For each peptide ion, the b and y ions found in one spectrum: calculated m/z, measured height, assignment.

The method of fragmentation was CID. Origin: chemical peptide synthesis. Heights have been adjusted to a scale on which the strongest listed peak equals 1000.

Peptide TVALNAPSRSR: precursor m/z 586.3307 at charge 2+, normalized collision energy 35
mass=175.119;height=99 [y1]
mass=201.123;height=424 [b2]
mass=262.151;height=137 [y2]
mass=272.160;height=561 [b3]
mass=301.672;height=78 [y5²⁺]
mass=337.191;height=144 [y6²⁺]
mass=385.245;height=231 [b4]
mass=394.212;height=156 [y7²⁺]
mass=418.252;height=41 [y3]
mass=450.754;height=356 [y8²⁺]
mass=486.273;height=1000 [y9²⁺]
mass=499.275;height=85 [b10²⁺]
mass=499.287;height=85 [b5]
mass=505.284;height=33 [y4]
mass=535.807;height=219 [y10²⁺]
mass=570.325;height=177 [b6]
mass=602.337;height=575 [y5]
mass=667.377;height=13 [b7]
mass=673.374;height=317 [y6]
mass=754.409;height=34 [b8]
mass=787.417;height=426 [y7]
mass=900.501;height=93 [y8]
mass=910.510;height=198 [b9]
mass=971.538;height=170 [y9]
mass=997.543;height=268 [b10]

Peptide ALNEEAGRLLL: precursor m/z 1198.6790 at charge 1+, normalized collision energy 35
mass=358.270;height=5 [y3]
mass=428.214;height=25 [b4]
mass=514.371;height=53 [y4]
mass=557.257;height=40 [b5]
mass=571.393;height=67 [y5]
mass=628.294;height=74 [b6]
mass=642.430;height=876 [y6]
mass=685.315;height=24 [b7]
mass=771.472;height=733 [y7]
mass=841.416;height=1000 [b8]
mass=900.515;height=164 [y8]
mass=954.500;height=284 [b9]
mass=1014.558;height=158 [y9]
mass=1067.584;height=563 [b10]
mass=1127.642;height=65 [y10]

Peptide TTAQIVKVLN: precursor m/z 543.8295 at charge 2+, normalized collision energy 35
mass=203.103;height=129 [b2]
mass=246.145;height=173 [y2]
mass=274.140;height=33 [b3]
mass=343.234;height=4 [y6²⁺]
mass=345.213;height=76 [y3]
mass=371.727;height=77 [b7²⁺]
mass=402.198;height=168 [b4]
mass=407.263;height=87 [y7²⁺]
mass=421.261;height=215 [b8²⁺]
mass=442.782;height=318 [y8²⁺]
mass=473.308;height=468 [y4]
mass=477.803;height=471 [b9²⁺]
mass=493.306;height=24 [y9²⁺]
mass=515.282;height=352 [b5]
mass=572.377;height=865 [y5]
mass=614.351;height=347 [b6]
mass=685.461;height=503 [y6]
mass=742.446;height=135 [b7]
mass=813.519;height=226 [y7]
mass=841.514;height=645 [b8]
mass=884.556;height=328 [y8]
mass=954.598;height=1000 [b9]
mass=985.604;height=2 [y9]